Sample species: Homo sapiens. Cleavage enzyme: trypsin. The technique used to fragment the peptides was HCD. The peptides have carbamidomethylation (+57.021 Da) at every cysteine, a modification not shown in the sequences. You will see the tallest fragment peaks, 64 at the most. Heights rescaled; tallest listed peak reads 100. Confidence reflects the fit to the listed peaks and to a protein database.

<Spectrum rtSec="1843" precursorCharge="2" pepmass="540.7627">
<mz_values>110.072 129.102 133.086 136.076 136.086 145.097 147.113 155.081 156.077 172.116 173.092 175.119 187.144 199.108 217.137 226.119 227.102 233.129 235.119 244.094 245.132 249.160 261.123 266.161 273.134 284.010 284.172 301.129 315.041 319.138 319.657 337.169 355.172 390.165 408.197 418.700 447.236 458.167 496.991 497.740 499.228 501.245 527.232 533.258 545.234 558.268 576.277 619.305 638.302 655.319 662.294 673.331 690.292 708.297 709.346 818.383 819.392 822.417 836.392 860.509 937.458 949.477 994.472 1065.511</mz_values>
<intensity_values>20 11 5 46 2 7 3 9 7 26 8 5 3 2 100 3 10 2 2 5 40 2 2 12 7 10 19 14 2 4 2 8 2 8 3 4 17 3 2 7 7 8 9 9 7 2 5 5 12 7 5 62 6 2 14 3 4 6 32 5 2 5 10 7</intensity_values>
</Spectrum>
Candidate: MLYPEYHK (99%)
Modified residues: none; Mass error: -0.1 ppm; Intensity explained: 66%; From protein: Oxidative stress-induced growth inhibitor 1 (OSGIN1, Q9UJX0); Residues: 332-339; Precursor neutral mass: 1079.511 Da; Order taken from the database: none
Annotated peaks: 147.113 is y1, 284.172 is y2, 447.236 is y3, 576.277 is y4, 673.331 is y5, 337.169 is y5^2, 836.392 is y6, 418.700 is y6^2, 949.477 is y7, 245.132 is b2, 408.197 is b3, 129.102 is y1-H2O, 266.161 is y2-H2O, 558.268 is y4-H2O, 655.319 is y5-H2O, 818.383 is y6-H2O, 217.137 is a2, 199.108 is internal-PE-CO, 227.102 is internal-PE, 233.129 is internal-YP-CO, 261.123 is internal-YP, 273.134 is internal-YH-CO, 301.129 is internal-YH, 390.165 is internal-YPE, 110.072 is H immonium, 136.076 is Y immonium